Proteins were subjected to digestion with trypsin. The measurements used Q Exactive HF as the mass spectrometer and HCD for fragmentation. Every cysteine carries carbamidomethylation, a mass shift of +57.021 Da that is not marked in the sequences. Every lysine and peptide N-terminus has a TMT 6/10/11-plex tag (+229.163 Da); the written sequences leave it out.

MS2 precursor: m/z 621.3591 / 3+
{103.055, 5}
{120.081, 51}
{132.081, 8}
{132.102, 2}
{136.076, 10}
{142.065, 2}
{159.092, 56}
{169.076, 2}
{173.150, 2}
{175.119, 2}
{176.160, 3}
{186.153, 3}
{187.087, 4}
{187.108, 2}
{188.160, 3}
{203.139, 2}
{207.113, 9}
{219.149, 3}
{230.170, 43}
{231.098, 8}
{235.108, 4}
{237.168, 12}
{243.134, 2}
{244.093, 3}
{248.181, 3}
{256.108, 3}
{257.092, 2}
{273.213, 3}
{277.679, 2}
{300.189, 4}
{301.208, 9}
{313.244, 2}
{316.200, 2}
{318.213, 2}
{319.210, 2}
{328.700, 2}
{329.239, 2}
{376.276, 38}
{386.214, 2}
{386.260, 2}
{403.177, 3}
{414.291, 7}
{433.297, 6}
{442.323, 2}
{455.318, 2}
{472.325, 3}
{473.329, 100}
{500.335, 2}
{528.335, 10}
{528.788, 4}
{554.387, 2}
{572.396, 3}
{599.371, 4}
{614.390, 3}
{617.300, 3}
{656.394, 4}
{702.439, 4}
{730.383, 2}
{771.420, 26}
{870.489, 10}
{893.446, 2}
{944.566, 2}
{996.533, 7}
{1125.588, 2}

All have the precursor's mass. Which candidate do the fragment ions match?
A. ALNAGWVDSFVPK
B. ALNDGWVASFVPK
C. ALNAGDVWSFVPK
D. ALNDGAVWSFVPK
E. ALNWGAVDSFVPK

Candidate C.

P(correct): 99%
Identified fragments: [(120.08, "Imm-F"), (159.09, "Imm-W"), (207.11, "int(SF-CO)"), (230.17, "tag ion"), (235.11, "int(SF)"), (237.17, "y2(2+)"), (244.09, "int(AGD)"), (273.21, "a1"), (301.21, "b1"), (376.28, "y1"), (414.29, "b2"), (455.32, "y2-H2O"), (473.33, "y2"), (500.34, "a3"), (528.34, "b3"), (554.39, "y3-H2O"), (572.40, "y3"), (599.37, "b4"), (656.39, "b5"), (702.44, "y4-NH3"), (771.42, "b6"), (870.49, "b7"), (1125.59, "b9-H2O")]